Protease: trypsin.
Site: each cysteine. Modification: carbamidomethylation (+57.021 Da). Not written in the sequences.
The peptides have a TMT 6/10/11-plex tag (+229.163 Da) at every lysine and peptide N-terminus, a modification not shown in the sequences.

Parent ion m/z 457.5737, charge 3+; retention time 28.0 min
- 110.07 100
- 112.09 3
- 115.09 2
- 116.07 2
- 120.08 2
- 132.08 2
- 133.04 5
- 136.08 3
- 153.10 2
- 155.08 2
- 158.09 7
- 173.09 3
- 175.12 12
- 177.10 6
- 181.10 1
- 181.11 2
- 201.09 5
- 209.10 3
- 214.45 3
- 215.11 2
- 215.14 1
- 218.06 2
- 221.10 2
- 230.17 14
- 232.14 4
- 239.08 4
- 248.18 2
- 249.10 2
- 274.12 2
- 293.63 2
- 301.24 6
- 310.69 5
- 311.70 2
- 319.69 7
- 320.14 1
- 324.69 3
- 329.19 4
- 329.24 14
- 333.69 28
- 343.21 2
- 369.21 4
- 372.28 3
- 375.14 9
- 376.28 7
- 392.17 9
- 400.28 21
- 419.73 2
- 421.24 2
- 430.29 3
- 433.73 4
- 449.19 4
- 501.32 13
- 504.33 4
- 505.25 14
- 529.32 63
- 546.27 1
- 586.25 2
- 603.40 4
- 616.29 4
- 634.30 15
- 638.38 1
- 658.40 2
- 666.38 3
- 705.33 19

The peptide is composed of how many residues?
It has 10 residues.

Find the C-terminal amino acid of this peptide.
R, arginine.

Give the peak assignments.
175.12 = y1 +R; 232.14 = y2 +G; 392.17 = y3 +C; 505.25 = y4 +I; 634.30 = y5 +E; 705.33 = y6 +A; 329.24 = b1 +V; 400.28 = b2 +A; 529.32 = b3 +E; 666.38 = b4 +H; 333.69 = b4 2+; 369.21 = b5 2+ +A; 433.73 = b6 2+ +E; 158.09 = y1-NH3; 215.11 = y2-NH3; 375.14 = y3-NH3; 616.29 = y5-H2O; 324.69 = b4-H2O 2+; 301.24 = a1; 372.28 = a2; 501.32 = a3; 638.38 = a4; 173.09 = internal-AE-CO; 181.11 = internal-HA-CO; 201.09 = internal-AE; 209.10 = internal-HA; 218.06 = internal-CG; 274.12 = internal-IC; 110.07 = imm. H; 112.09 = imm. R-NH3; 133.04 = imm. C(cam); 230.17 = intact tag

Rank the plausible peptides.
VAEHAEICGR (prob. 0.99)

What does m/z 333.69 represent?
m/z 333.69, ion b4 2+, the first 4 residues (VAEH), charge 2+.